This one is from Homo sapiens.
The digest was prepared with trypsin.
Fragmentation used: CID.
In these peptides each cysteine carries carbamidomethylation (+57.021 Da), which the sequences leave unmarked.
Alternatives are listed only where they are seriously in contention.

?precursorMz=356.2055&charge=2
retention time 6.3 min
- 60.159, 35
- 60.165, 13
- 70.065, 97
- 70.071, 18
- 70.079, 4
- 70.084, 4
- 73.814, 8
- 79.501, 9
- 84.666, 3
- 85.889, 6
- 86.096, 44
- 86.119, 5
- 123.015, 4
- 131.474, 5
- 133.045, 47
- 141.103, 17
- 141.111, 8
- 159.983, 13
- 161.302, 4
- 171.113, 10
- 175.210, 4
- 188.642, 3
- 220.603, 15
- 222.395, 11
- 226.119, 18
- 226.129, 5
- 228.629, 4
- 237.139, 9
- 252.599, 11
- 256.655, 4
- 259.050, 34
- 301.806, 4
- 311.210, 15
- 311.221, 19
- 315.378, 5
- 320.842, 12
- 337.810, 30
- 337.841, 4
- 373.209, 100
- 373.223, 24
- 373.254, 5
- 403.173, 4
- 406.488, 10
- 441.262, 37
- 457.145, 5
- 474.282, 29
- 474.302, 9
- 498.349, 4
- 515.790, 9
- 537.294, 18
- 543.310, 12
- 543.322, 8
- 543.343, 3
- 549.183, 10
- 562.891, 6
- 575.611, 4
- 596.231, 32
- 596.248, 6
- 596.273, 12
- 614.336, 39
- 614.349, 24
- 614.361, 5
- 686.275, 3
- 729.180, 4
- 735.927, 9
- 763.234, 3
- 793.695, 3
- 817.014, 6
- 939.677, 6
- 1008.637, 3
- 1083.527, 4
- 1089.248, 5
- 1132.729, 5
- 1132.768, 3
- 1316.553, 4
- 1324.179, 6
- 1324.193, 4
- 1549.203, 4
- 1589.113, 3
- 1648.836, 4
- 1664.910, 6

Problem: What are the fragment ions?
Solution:
70.07 → P immonium
86.10 → L/I immonium
141.10 → a2
226.12 → b3
373.21 → y3
543.31 → y5
614.35 → y6

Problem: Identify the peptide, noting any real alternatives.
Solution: PAGLPEK 85%

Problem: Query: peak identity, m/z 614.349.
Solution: Assignment for m/z 614.349: y6, i.e. the last 6 residues (AGLPEK), charge 1+.

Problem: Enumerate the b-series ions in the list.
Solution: b3.